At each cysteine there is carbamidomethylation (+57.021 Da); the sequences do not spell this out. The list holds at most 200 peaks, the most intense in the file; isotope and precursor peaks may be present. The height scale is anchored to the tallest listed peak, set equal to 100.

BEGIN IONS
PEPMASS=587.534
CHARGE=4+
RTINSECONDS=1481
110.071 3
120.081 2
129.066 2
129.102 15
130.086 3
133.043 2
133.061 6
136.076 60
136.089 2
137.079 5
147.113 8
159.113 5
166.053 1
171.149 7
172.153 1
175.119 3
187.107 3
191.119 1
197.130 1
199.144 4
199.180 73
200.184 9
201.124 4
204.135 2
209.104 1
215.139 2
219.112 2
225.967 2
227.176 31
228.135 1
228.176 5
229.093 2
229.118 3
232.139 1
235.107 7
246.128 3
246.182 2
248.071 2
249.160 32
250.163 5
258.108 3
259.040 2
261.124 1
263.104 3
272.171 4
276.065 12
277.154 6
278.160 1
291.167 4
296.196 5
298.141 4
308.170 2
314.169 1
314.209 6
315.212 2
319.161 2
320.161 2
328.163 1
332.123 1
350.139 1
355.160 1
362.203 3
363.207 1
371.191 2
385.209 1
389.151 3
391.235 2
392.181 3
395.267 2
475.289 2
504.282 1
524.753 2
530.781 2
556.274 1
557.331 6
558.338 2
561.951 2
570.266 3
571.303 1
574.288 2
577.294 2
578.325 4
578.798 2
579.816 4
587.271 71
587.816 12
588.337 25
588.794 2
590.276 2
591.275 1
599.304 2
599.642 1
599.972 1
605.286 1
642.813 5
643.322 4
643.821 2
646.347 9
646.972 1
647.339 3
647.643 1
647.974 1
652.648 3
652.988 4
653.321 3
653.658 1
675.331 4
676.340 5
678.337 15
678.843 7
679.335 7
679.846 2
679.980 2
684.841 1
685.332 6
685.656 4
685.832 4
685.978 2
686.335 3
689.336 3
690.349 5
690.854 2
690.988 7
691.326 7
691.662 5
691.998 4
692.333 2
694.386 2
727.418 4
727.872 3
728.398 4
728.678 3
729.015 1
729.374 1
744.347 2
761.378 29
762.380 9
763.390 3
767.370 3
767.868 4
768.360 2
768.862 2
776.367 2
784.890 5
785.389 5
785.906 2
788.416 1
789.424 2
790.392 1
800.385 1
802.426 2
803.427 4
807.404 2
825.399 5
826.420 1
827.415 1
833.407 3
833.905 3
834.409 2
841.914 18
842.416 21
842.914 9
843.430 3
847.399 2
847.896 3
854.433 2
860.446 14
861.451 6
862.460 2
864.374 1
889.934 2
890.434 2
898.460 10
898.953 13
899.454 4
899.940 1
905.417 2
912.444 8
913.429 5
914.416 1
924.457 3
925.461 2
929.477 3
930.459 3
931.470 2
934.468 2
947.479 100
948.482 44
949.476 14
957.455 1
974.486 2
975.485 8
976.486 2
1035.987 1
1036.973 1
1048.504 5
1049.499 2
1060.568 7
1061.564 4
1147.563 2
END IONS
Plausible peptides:
1. YLDCINNVAHVGHCHPDVVK	99%
PTMs: only the fixed ones
Calculated mass: 2346.0998 Da
Stretches of unproven order: G12-C14, P16-V18
Marked peaks: 110.071 -> H immonium | 129.102 -> y1-H2O | 130.086 -> y1-NH3 | 133.043 -> C(cam) immonium | 136.076 -> Y immonium | 137.079 -> Y immonium M+1 | 147.113 -> y1 | 246.182 -> y2 | 249.160 -> a2 | 250.163 -> a2 M+1 | 277.154 -> b2 | 278.160 -> b2 M+1 | 308.170 -> internal VAH | 314.169 -> internal DVV | 328.163 -> internal NNV | 389.151 -> internal LDC | 392.181 -> b3 | 524.753 -> y9(2+) | 557.331 -> y5 | 558.338 -> y5 M+1 | 574.288 -> y10(2+) | 599.304 -> y16(3+) | 599.642 -> y16(3+) M+1 | 599.972 -> y16(3+) M+2 | 642.813 -> y11(2+) | 652.648 -> y17(3+) | 652.988 -> y17(3+) M+1 | 653.321 -> y17(3+) M+2 | 653.658 -> y17(3+) M+3 | 678.337 -> y12(2+) | 678.843 -> y12(2+) M+1 | 690.988 -> y18(3+) | 691.326 -> y18(3+) M+1 | 691.662 -> y18(3+) M+2 | 691.998 -> y18(3+) M+3 | 694.386 -> y6 | 727.872 -> y13(2+) | 728.678 -> y19(3+) | 729.015 -> y19(3+) M+1 | 776.367 -> y14-NH3(2+) | 784.890 -> y14(2+) | 785.389 -> y14(2+) M+1 | 833.407 -> y15-NH3(2+) | 833.905 -> y15-NH3(2+) M+1 | 834.409 -> y15-NH3(2+) M+2 | 841.914 -> y15(2+) | 842.416 -> y15(2+) M+1 | 842.914 -> y15(2+) M+2 | 889.934 -> y16-NH3(2+) | 890.434 -> y16-NH3(2+) M+1 | 898.460 -> y16(2+) | 1035.987 -> y18(2+) | 1048.504 -> y9 | 1049.499 -> y9 M+1 | 1147.563 -> y10
Likely also present: IISVDGNLASGK, charge 2, m/z 587.33; its peaks: 204.135 -> y2 | 227.176 -> b2 | 291.167 -> y3 | 314.209 -> b3 | 362.203 -> y4 | 475.289 -> y5 | 646.347 -> y7 | 761.378 -> y8 | 860.446 -> y9 | 947.479 -> y10 | 1060.568 -> y11

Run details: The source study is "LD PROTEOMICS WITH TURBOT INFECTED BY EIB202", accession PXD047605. The sample was taken from Scophthalmus maximus. Experimental condition: material: liver lipid droplets; time: 48 hours post-injection; treatment: PBS injection (control). Cleaved with trypsin. Fragmentation: HCD; instrument: Q Exactive HF.